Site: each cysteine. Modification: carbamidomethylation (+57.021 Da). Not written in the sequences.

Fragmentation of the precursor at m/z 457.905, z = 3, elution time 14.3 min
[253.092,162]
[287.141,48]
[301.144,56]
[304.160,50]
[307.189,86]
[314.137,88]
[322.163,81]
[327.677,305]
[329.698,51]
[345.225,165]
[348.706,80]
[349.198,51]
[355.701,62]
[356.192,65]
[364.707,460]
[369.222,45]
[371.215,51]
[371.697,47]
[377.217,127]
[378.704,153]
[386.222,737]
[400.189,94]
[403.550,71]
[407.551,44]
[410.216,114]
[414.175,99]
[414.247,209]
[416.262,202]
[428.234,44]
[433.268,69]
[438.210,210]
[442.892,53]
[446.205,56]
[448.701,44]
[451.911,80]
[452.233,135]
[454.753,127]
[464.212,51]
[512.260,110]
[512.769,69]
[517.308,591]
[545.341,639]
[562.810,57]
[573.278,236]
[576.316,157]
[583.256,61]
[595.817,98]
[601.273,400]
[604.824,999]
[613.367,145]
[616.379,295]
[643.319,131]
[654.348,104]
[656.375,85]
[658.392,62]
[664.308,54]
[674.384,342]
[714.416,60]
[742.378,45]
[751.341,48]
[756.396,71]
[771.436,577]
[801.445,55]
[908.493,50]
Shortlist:
  YGKDHPESLLGR	0.99
Chemical formula: C60H94N18O19
Calculated monoisotopic mass: 1370.6943 Da
Explained intensity: 57%
Bond coverage: 8 of 11
Species: Myxococcus xanthus
Measured neutral mass: 1370.693 Da
Order not shown by the fragments: S8-L9, L10-R12
Fragment assignments: 253.092 DH internal | 301.144 b5²⁺ | 314.137 PES internal | 345.225 y3 | 377.217 y7-H2O²⁺ | 386.222 y7²⁺ | 403.550 y11³⁺ | 438.210 GKDH internal | 446.205 b4-H2O | 448.701 b8-H2O²⁺ | 452.233 prec-NH3³⁺ | 454.753 y8²⁺ | 464.212 b4 | 512.260 y9²⁺ | 545.341 y5 | 573.278 a5 | 576.316 y10²⁺ | 583.256 b5-H2O | 595.817 y11-H2O²⁺ | 601.273 b5 | 604.824 y11²⁺ | 656.375 y6-H2O | 674.384 y6 | 771.436 y7 | 908.493 y8
Probably mixed in: DRKNEIVTGIAR [z=3] - 416.262 y4 | 517.308 y5 | 616.379 y6 | 643.319 b5 | 756.396 b6

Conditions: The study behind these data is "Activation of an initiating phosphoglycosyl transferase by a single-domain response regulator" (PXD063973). The sample derives from Myxococcus xanthus DK 1622. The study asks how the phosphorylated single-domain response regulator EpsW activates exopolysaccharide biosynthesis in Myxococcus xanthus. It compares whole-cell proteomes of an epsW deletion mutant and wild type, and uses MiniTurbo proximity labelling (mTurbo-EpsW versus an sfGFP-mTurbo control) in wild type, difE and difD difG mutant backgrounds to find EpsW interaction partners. Sample conditions: strain: DK1622 background; material: cells. Protease for the digest: trypsin. Which instrument and fragmentation? Orbitrap Exploris 480 and HCD.